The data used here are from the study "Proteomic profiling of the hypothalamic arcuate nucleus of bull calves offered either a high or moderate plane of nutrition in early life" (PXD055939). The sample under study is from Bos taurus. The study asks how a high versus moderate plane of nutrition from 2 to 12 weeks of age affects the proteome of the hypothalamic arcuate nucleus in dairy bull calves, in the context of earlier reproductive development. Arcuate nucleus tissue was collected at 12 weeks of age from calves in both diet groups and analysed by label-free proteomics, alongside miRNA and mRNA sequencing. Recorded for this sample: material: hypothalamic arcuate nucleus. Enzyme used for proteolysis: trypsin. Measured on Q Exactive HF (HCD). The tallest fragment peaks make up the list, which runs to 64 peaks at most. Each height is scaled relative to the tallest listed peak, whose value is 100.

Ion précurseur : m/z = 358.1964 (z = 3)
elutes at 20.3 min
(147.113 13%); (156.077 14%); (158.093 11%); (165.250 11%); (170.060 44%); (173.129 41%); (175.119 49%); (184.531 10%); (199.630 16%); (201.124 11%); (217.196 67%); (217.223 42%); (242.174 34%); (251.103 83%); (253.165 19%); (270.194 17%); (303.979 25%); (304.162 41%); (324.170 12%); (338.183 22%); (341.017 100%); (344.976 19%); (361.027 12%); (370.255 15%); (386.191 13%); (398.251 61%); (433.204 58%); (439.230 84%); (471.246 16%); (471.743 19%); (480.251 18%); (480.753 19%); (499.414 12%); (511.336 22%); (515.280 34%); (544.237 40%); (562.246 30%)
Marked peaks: {"175.119": "y1 +R", "304.162": "y2 +E", "433.204": "y3 +E", "562.246": "y4 +E", "480.251": "y7++ +RQL", "270.194": "b2 +IR", "398.251": "b3 +Q", "199.630": "b3++", "511.336": "b4 +L", "158.093": "y1-NH3", "544.237": "y4-H2O", "471.246": "y7-H2O++", "471.743": "y7-NH3++", "253.165": "b2-NH3", "370.255": "a3", "480.753": "y7++ isotope"}
Rank 1: IRQLEEER (confidence 0.99)
Mods: none
Molecular formula: C44H77N15O16
Calculated monoisotopic mass: 1071.5673 Da
Error: +0.1 ppm
Intensity explained: 39%
Bond coverage: 7 of 7
Protein's organism: Bos taurus
Neutral mass: 1071.567 Da
Residues the ladder does not order: none